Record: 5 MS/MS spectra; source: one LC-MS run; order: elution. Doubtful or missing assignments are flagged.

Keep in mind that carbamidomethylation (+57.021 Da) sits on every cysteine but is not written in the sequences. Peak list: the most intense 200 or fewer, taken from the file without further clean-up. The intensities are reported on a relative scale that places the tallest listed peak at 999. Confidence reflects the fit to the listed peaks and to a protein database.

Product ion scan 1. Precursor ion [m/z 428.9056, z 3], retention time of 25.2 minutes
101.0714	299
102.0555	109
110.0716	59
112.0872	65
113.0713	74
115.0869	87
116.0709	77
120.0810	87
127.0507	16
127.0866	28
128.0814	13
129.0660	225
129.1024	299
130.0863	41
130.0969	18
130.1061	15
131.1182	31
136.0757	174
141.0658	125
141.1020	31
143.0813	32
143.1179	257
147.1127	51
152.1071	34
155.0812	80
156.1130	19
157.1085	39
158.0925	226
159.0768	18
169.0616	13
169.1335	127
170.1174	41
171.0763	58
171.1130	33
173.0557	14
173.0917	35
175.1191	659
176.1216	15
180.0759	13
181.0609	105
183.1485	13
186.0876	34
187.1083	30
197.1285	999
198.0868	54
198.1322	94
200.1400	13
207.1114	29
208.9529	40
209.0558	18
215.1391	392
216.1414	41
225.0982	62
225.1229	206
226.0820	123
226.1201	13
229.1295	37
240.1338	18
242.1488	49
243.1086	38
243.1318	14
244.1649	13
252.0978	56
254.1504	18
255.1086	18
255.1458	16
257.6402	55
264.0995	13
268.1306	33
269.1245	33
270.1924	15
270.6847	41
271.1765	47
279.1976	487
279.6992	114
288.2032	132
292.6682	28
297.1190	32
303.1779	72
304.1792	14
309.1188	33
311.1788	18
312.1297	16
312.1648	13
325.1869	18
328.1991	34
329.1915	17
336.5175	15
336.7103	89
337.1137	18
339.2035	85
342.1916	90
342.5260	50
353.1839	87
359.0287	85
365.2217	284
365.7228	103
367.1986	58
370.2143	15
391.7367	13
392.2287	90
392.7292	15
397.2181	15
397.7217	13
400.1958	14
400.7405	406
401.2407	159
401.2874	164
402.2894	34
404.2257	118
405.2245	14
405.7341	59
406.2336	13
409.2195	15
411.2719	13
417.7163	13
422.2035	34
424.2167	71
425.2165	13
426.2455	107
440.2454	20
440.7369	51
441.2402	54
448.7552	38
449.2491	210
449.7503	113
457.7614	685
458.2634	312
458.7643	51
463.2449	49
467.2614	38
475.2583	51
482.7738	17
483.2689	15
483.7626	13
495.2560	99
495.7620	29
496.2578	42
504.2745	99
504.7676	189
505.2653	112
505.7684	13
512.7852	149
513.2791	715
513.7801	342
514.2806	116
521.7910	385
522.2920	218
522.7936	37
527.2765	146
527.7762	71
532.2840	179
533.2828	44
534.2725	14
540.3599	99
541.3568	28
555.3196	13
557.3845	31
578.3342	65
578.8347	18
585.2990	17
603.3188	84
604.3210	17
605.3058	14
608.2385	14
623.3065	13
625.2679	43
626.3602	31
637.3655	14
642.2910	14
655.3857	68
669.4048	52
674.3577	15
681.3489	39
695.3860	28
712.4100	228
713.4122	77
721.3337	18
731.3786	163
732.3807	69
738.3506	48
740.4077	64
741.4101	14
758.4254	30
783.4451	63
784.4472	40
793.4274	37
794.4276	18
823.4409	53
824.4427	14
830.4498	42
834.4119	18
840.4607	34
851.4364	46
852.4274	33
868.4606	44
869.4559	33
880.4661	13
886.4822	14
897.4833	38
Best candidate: ELQNAGDRLLR
Estimated confidence: secure, 99%
PTMs: none; Calculated mass: 1283.6946 Da; Mass error: +0.3 ppm; Protein's organism: Homo sapiens; Residues whose order the peaks leave open: none
Ions assigned: [(175.1191, "y_1"), (288.2032, "y_2"), (401.2874, "y_3"), (557.3845, "y_4"), (279.1976, "y_4++"), (336.7103, "y_5++"), (365.2217, "y_6++"), (400.7405, "y_7++"), (457.7614, "y_8++"), (521.7910, "y_9++"), (578.3342, "y_10++"), (243.1318, "b_2"), (157.1085, "y_1-H2O"), (158.0925, "y_1-NH3"), (270.1924, "y_2-H2O"), (271.1765, "y_2-NH3"), (540.3599, "y_4-NH3"), (270.6847, "y_4-NH3++"), (655.3857, "y_5-NH3"), (328.1991, "y_5-NH3++"), (712.4100, "y_6-NH3"), (783.4451, "y_7-NH3"), (391.7367, "y_7-H2O++"), (392.2287, "y_7-NH3++"), (897.4833, "y_8-NH3"), (448.7552, "y_8-H2O++"), (449.2491, "y_8-NH3++"), (512.7852, "y_9-H2O++"), (513.2791, "y_9-NH3++"), (225.1229, "b_2-H2O"), (353.1839, "b_3-H2O"), (102.0555, "a_1"), (215.1391, "a_2"), (129.0660, "internal-AG"), (173.0557, "internal-GD"), (186.0876, "internal-NA"), (242.1488, "internal-LQ"), (243.1086, "internal-QN"), (400.1958, "internal-AGDR"), (101.0714, "imm. Q"), (112.0872, "imm. R-NH3"), (176.1216, "y_1 13C"), (216.1414, "a_2 13C"), (279.6992, "y_4++ 13C"), (365.7228, "y_6++ 13C"), (392.7292, "y_7-NH3++ 13C"), (401.2407, "y_7++ 13C"), (402.2894, "y_3 13C"), (449.7503, "y_8-NH3++ 13C"), (458.2634, "y_8++ 13C"), (458.7643, "y_8++ 13C2"), (513.7801, "y_9-NH3++ 13C"), (514.2806, "y_9-NH3++ 13C2"), (522.2920, "y_9++ 13C"), (522.7936, "y_9++ 13C2"), (578.8347, "y_10++ 13C"), (713.4122, "y_6-NH3 13C"), (784.4472, "y_7-NH3 13C")]

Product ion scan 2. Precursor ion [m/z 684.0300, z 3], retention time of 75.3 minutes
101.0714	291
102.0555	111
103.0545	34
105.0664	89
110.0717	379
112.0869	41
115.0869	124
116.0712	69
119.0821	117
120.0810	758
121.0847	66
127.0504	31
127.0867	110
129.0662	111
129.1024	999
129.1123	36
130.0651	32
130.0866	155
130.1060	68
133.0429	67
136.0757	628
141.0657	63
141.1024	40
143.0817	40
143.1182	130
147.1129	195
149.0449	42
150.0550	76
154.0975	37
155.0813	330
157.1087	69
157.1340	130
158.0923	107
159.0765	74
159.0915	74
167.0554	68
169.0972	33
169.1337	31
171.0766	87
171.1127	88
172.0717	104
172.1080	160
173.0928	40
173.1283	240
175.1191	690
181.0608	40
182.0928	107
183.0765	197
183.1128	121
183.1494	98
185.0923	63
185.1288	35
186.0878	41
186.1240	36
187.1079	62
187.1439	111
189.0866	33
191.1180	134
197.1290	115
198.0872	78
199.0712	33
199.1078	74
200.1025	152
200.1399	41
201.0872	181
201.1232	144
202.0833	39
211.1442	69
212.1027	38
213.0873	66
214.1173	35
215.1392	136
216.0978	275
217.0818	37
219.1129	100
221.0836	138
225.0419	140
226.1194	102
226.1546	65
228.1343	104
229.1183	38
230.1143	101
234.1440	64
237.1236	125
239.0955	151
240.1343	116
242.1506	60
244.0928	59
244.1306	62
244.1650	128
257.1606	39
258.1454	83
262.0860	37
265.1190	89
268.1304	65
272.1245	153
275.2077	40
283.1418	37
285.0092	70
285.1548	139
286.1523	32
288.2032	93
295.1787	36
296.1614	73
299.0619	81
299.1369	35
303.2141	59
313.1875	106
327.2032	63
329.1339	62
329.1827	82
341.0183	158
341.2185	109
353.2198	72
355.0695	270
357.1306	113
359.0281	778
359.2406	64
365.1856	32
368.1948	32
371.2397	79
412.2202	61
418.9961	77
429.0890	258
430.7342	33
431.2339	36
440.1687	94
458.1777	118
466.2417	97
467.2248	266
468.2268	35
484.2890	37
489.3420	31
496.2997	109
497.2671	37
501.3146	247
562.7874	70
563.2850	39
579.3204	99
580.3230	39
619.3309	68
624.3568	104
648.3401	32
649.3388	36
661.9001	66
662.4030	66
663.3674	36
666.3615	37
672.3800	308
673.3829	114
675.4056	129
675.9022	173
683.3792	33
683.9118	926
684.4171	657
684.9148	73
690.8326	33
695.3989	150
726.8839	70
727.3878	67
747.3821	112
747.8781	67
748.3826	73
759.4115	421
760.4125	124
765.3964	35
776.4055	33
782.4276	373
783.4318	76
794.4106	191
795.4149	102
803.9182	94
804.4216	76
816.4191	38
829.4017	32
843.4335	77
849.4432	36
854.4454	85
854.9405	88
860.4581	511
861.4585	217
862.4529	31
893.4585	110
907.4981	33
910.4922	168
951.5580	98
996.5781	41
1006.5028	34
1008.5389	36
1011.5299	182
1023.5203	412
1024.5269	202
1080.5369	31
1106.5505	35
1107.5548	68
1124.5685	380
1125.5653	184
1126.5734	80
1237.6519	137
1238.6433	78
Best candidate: QALNGLSQLTYTSGNPTKR as its M+1 isotope
Estimated confidence: probable, 90%
PTMs: none; Calculated mass: 2048.0651 Da; Protein's organism: Homo sapiens; Residues whose order the peaks leave open: Q1-A2, N4-Q8, G14-N15, P16-T17
Ions assigned: [(175.1191, "y_1"), (303.2141, "y_2"), (501.3146, "y_4"), (672.3800, "y_6"), (759.4115, "y_7"), (860.4581, "y_8"), (430.7342, "y_8++"), (1023.5203, "y_9"), (1124.5685, "y_10"), (562.7874, "y_10++"), (1237.6519, "y_11"), (619.3309, "y_11++"), (200.1025, "b_2"), (313.1875, "b_3"), (157.1087, "y_1-H2O"), (158.0923, "y_1-NH3"), (484.2890, "y_4-NH3"), (843.4335, "y_8-NH3"), (1006.5028, "y_9-NH3"), (1106.5505, "y_10-H2O"), (182.0928, "b_2-H2O"), (183.0765, "b_2-NH3"), (295.1787, "b_3-H2O"), (296.1614, "b_3-NH3"), (466.2417, "b_5-H2O"), (467.2248, "b_5-NH3"), (579.3204, "b_6-H2O"), (666.3615, "b_7-H2O"), (794.4106, "b_8-H2O"), (907.4981, "b_9-H2O"), (1008.5389, "b_10-H2O"), (101.0714, "a_1"), (172.1080, "a_2"), (240.1343, "internal-GLS-H2O"), (258.1454, "internal-GLS"), (285.1548, "internal-LNG"), (327.2032, "internal-PTK"), (329.1827, "internal-LSQ"), (112.0869, "imm. R-NH3"), (129.1123, "imm. R"), (136.0757, "imm. Y"), (431.2339, "y_8++ 13C"), (468.2268, "b_5-NH3 13C"), (563.2850, "y_10++ 13C"), (580.3230, "b_6-H2O 13C"), (673.3829, "y_6 13C"), (760.4125, "y_7 13C"), (795.4149, "b_8-H2O 13C"), (861.4585, "y_8 13C"), (1024.5269, "y_9 13C"), (1107.5548, "y_10-H2O 13C"), (1125.5653, "y_10 13C"), (1126.5734, "y_10 13C2")]

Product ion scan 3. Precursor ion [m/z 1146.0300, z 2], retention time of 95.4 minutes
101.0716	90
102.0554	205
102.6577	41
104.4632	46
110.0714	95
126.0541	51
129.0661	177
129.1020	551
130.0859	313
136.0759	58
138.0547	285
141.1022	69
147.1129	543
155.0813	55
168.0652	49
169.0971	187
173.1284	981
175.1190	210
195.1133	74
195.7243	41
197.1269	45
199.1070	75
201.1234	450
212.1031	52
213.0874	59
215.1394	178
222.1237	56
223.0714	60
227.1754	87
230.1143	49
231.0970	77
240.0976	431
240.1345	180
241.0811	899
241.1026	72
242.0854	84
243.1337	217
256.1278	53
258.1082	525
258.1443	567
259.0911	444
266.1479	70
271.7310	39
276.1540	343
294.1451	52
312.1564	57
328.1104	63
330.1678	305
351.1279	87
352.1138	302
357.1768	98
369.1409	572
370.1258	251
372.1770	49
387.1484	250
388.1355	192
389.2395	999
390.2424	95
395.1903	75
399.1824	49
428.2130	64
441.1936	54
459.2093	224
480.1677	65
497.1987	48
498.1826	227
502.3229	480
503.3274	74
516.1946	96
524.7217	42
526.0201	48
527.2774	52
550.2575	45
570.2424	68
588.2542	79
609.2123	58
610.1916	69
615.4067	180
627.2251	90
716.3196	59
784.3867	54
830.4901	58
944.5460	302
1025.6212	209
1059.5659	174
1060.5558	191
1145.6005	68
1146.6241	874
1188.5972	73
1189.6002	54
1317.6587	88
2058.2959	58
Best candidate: SIEEEQEQEEDGGSQLILEK as its M+1 isotope
Estimated confidence: favoured, 80%
Competing matches: SIEEEQEQ(deam)EEDGGSQLILEK (outside chance, 10%)
The extra dalton could be deamidation or an isotope peak.
Protein's organism: Homo sapiens
Ions assigned for the first candidate: [(147.1129, "y_1"), (276.1540, "y_2"), (389.2395, "y_3"), (502.3229, "y_4"), (615.4067, "y_5"), (830.4901, "y_7"), (944.5460, "y_9"), (1059.5659, "y_10"), (1188.5972, "y_11"), (1317.6587, "y_12"), (201.1234, "b_2"), (330.1678, "b_3"), (459.2093, "b_4"), (588.2542, "b_5"), (716.3196, "b_6"), (129.1020, "y_1-H2O"), (130.0859, "y_1-NH3"), (258.1443, "y_2-H2O"), (312.1564, "b_3-H2O"), (441.1936, "b_4-H2O"), (570.2424, "b_5-H2O"), (173.1284, "a_2"), (215.1394, "internal-IE-CO"), (227.1754, "internal-LI"), (230.1143, "internal-EQ-CO"), (231.0970, "internal-EE-CO"), (240.0976, "internal-EQ-H2O"), (241.0811, "internal-EE-H2O"), (243.1337, "internal-IE"), (258.1082, "internal-EQ"), (259.0911, "internal-EE"), (369.1409, "internal-EEQ-H2O"), (370.1258, "internal-EEE-H2O"), (372.1770, "internal-IEE"), (387.1484, "internal-EEQ"), (388.1355, "internal-EEE"), (516.1946, "internal-EEEQ"), (101.0716, "imm. Q"), (102.0554, "imm. E"), (241.1026, "internal-EQ-H2O 13C"), (242.0854, "internal-EE-H2O 13C"), (390.2424, "y_3 13C"), (503.3274, "y_4 13C"), (1189.6002, "y_11 13C")]

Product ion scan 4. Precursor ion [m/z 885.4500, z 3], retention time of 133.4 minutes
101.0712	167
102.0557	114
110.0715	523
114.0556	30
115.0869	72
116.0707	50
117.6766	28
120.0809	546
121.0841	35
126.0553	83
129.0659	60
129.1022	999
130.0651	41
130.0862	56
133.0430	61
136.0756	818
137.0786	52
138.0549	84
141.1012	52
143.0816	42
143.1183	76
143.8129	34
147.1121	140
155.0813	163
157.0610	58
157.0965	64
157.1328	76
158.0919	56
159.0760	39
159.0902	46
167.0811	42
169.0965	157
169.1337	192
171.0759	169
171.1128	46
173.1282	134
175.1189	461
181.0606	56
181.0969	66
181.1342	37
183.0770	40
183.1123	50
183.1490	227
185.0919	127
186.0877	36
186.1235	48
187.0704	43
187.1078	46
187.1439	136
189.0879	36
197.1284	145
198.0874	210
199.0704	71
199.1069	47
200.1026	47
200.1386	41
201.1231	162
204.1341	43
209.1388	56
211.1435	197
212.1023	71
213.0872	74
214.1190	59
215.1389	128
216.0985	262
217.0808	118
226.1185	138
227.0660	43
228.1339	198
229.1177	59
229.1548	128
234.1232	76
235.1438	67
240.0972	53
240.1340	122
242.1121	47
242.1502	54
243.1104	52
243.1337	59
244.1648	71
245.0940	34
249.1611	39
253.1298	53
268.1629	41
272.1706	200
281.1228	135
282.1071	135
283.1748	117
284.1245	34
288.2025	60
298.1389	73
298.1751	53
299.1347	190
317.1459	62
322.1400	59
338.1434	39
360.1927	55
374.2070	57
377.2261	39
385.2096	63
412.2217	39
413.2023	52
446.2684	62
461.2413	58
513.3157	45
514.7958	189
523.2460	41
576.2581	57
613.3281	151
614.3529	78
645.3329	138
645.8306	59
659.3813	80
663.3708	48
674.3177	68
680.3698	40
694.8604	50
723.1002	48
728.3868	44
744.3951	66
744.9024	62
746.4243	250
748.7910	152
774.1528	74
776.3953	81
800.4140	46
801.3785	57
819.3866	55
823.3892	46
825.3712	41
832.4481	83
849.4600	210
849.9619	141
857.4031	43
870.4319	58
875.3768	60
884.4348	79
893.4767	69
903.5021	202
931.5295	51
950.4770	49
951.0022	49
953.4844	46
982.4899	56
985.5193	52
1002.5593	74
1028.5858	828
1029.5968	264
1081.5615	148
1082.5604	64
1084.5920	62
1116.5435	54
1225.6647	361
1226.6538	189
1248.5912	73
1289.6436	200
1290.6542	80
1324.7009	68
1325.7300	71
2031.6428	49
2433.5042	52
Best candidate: QSTLNFDSPLYVGGM(ox)PGKSNVASLR
Estimated confidence: probable, 90%
PTMs: oxidation on M15; Calculated mass: 2653.3170 Da; Mass error: +4.2 ppm; Protein's organism: Homo sapiens; Residues whose order the peaks leave open: Q1-S2, L4-F6, D7-L10, G13-M15, G17-K18, N20-V21, A22-S23
Ions assigned: [(175.1189, "y_1"), (288.2025, "y_2"), (446.2684, "y_4"), (659.3813, "y_6"), (746.4243, "y_7"), (931.5295, "y_9"), (1028.5858, "y_10"), (514.7958, "y_10++"), (1289.6436, "y_13"), (645.3329, "y_13++"), (694.8604, "y_14++"), (776.3953, "y_15++"), (982.4899, "y_19++"), (216.0985, "b_2"), (317.1459, "b_3"), (158.0919, "y_1-NH3"), (1225.6647, "y_13-CH4SO"), (198.0874, "b_2-H2O"), (199.0704, "b_2-NH3"), (299.1347, "b_3-H2O"), (412.2217, "b_4-H2O"), (413.2023, "b_4-NH3"), (674.3177, "b_6-NH3"), (875.3768, "b_8-H2O"), (1248.5912, "b_11-H2O"), (101.0712, "a_1"), (214.1190, "internal-VGG"), (283.1748, "internal-PGK"), (298.1751, "internal-SPL"), (374.2070, "internal-PLY"), (461.2413, "internal-SPLY"), (120.0809, "imm. F"), (136.0756, "imm. Y"), (121.0841, "imm. F 13C"), (137.0786, "imm. Y 13C"), (645.8306, "y_13++ 13C"), (1029.5968, "y_10 13C"), (1290.6542, "y_13 13C")]

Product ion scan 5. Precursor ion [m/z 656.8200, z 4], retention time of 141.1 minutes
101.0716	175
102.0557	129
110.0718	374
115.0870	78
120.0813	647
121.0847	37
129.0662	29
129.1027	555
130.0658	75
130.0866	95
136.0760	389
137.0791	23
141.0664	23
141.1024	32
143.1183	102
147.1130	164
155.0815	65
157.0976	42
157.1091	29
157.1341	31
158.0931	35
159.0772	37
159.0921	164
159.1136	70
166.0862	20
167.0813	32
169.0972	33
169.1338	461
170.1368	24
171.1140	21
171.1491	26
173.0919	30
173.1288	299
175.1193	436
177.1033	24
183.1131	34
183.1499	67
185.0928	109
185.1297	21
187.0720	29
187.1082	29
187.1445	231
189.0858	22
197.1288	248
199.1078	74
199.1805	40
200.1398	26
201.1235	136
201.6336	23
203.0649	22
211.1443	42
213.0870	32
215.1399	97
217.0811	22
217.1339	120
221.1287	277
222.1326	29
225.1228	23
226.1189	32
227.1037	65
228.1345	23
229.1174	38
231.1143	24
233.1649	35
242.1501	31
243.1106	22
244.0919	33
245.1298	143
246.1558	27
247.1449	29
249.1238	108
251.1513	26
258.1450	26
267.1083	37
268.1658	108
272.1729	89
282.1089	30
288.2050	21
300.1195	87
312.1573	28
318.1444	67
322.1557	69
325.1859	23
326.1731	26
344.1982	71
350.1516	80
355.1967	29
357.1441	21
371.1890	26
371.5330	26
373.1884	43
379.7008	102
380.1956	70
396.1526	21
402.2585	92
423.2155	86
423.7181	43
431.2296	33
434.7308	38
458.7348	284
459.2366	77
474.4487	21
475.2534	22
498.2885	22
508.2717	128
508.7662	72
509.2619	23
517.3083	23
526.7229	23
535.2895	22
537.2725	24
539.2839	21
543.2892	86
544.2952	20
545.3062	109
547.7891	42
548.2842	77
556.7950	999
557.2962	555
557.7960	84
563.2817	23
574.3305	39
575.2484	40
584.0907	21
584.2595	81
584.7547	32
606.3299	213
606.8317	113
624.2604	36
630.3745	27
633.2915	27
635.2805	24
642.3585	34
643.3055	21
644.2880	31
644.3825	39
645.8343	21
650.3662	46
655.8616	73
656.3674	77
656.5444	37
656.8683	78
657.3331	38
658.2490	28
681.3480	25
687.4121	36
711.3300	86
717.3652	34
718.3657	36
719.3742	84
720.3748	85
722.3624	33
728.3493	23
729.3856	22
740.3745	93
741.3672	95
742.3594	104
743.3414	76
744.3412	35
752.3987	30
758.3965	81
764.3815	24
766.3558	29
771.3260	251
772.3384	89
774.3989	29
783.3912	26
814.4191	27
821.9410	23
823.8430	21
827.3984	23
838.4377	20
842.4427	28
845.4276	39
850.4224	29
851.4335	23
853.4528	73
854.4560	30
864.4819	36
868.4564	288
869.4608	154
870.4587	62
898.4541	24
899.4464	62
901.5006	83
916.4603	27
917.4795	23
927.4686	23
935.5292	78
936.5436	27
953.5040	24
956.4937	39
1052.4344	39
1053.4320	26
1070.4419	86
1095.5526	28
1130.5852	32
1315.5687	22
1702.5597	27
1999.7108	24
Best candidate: FN(deam)EEHIPDSPFVVPVASPSGDARR
Estimated confidence: probable, 90%
PTMs: deamidation on N2; Calculated mass: 2623.2667 Da; Mass error: -6.0 ppm; Protein's organism: Homo sapiens; Residues whose order the peaks leave open: F1-I6, P7-S9, F11-V12, P18-D21, A22-R23
Ions assigned: [(175.1193, "y_1"), (402.2585, "y_3"), (201.6336, "y_3++"), (758.3965, "y_7"), (379.7008, "y_7++"), (845.4276, "y_8"), (423.2155, "y_8++"), (916.4603, "y_9"), (458.7348, "y_9++"), (508.2717, "y_10++"), (556.7950, "y_11++"), (371.5330, "y_11+++"), (606.3299, "y_12++"), (927.4686, "y_18++"), (771.3260, "b_6"), (1070.4419, "b_9"), (584.2595, "b_10++"), (157.1091, "y_1-H2O"), (158.0931, "y_1-NH3"), (740.3745, "y_7-H2O"), (741.3672, "y_7-NH3"), (371.1890, "y_7-NH3++"), (898.4541, "y_9-H2O"), (899.4464, "y_9-NH3"), (1095.5526, "y_11-NH3"), (547.7891, "y_11-H2O++"), (548.2842, "y_11-NH3++"), (1052.4344, "b_9-H2O"), (526.7229, "b_9-H2O++"), (575.2484, "b_10-H2O++"), (743.3414, "a_6"), (244.0919, "internal-GDA"), (258.1450, "internal-VAS"), (268.1658, "internal-PVA"), (282.1089, "internal-PDS-H2O"), (300.1195, "internal-PDS"), (326.1731, "internal-IPD"), (344.1982, "internal-PFV"), (355.1967, "internal-PVAS"), (357.1441, "internal-PSGD"), (380.1956, "internal-EHI"), (396.1526, "internal-EEH"), (431.2296, "internal-SPFV"), (539.2839, "internal-PVASPS"), (102.0557, "imm. E"), (110.0718, "imm. H"), (120.0813, "imm. F"), (121.0847, "imm. F 13C"), (423.7181, "y_8++ 13C"), (459.2366, "y_9++ 13C"), (557.2962, "y_11++ 13C"), (557.7960, "y_11++ 13C2"), (606.8317, "y_12++ 13C"), (744.3412, "a_6 13C"), (1053.4320, "b_9-H2O 13C")]

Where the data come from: Sample origin: Homo sapiens. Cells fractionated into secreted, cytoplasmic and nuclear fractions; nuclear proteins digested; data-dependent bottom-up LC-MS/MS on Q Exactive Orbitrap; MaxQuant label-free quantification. Recorded for this sample: material: primary fibroblasts; treatment: untreated control; extract: nuclear protein fraction; method: LC-MS/MS Q Exactive, data-dependent, label-free. Digestion protease: trypsin. Method used for fragmentation: HCD.